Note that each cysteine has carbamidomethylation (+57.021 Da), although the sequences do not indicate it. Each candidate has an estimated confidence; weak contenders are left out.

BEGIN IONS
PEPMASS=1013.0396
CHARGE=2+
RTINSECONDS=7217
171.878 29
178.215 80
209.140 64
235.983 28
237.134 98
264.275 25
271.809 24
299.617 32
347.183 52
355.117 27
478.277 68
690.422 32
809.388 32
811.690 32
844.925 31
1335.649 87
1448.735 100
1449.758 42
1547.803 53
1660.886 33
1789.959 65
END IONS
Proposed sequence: HVQLVLGQLIDENYLDR
Confidence: strong
Lower-ranked matches: -
PTMs: none | Elemental formula: C90H145N25O28 | Monoisotopic mass: 2024.0691 Da | Organism: Homo sapiens | Observed mass: 2024.065 Da | Residues whose order the peaks leave open: H1-V2, G7-R17
Fragment ions: y12 (1448.735), b2 (237.134), y11 (1335.649), b4 (478.277), a2 (209.140), y13 (1547.803), b3-H2O (347.183), y14 (1660.886), b6 (690.422)

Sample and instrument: Origin (species): Homo sapiens. Sample conditions: material: retinal pigment epithelium, organelle-enriched fraction; clinical group: no AMD (Minnesota Grading System stage 1). The peptides result from digestion with trypsin. The measurements were made on Orbitrap Fusion Lumos.